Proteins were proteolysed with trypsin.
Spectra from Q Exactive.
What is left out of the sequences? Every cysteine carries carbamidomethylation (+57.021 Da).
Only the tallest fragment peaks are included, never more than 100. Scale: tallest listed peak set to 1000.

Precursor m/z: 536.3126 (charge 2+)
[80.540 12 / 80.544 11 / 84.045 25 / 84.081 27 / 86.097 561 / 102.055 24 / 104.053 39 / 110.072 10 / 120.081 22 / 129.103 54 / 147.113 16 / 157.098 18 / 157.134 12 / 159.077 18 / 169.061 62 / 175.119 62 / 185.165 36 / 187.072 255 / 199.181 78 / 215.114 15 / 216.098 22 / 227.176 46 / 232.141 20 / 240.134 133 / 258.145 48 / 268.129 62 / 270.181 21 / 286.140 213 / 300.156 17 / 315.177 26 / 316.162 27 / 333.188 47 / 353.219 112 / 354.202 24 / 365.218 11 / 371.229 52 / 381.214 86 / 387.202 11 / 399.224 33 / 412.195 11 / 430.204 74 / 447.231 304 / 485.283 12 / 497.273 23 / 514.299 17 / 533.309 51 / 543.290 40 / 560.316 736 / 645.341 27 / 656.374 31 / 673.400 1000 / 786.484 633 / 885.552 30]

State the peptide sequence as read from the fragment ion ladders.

Since the precursor at m/z 536.3126 has charge 2+, its neutral mass is 1070.611 Da.

We read the y series from the C-terminus, starting from water plus a proton (19.018):
y1 175.119: +156.101 = R
y2 232.141: +57.022 = G
y3 333.188: +101.047 = T
y4 447.231: +114.043 = N
y5 560.316: +113.085 = L/I
y6 673.400: +113.084 = L/I
y7 786.484: +113.084 = L/I
y8 885.552: +99.068 = V
Whole peptide (MH+) minus the last y ion: 186.07 = tentatively W, or A + D, or E + G, order unknown

In the b series, reading runs from the N-terminus and begins at a proton (1.007):
b(n) 187.072: +186.065 = tentatively W, or A + D, or E + G, order unknown
b(n) 286.140: +99.068 = V
b(n) 399.224: +113.084 = L/I

That gives (186.065 Da)VLLLNTGR; these steps do not settle the rest. L stands for leucine or isoleucine, which have the same mass.

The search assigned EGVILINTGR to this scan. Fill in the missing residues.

186.065: EG, 186.064 by calculation
The whole peptide comes to 1070.608 Da, against 1070.611 measured.

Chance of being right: 99%
Peaks accounted for: 84.045: imm E-H2O, 86.097: imm L/I, 102.055: a1, 129.103: GV-CO internal, 157.098: GV internal, 159.077: a2, 169.061: b2-H2O, 175.119: y1, 187.072: b2, 199.181: IL-CO internal, 215.114: y2-NH3, 216.098: NT internal, 227.176: IL internal, 232.141: y2, 258.145: a3, 268.129: b3-H2O, 270.181: GVI internal, 286.140: b3, 315.177: y3-H2O, 316.162: y3-NH3, 333.188: y3, 371.229: a4, 381.214: b4-H2O, 399.224: b4, 430.204: y4-NH3, 447.231: y4, 543.290: y5-NH3, 560.316: y5, 656.374: y6-NH3, 673.400: y6, 786.484: y7, 885.552: y8
Further peaks fit a co-eluting peptide: KALSNMAIEDPAAFK [z=3] - 147.113: y1, 365.218: y3, 514.299: b5, 533.309: y5, 645.341: b6